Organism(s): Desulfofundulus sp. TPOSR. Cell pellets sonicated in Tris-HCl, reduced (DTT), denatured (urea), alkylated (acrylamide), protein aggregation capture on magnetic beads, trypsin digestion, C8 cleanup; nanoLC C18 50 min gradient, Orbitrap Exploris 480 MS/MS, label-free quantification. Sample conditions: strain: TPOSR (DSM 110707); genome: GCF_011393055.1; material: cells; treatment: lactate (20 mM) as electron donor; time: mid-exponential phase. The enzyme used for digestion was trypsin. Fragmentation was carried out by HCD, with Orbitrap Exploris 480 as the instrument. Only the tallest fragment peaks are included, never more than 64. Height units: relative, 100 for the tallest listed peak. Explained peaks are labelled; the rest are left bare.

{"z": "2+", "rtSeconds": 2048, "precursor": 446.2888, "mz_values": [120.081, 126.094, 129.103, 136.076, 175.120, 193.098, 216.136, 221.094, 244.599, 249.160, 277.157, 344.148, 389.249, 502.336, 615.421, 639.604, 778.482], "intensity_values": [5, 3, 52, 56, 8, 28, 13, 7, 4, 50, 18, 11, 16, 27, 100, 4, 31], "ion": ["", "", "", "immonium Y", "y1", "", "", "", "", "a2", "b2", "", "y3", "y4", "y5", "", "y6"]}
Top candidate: LYLLTLR (prob. 99%)
Calculated monoisotopic mass: 890.5589 Da; Precursor mass error: +4.6 ppm; Explained intensity: 71%; Order not shown by the fragments: T5-L6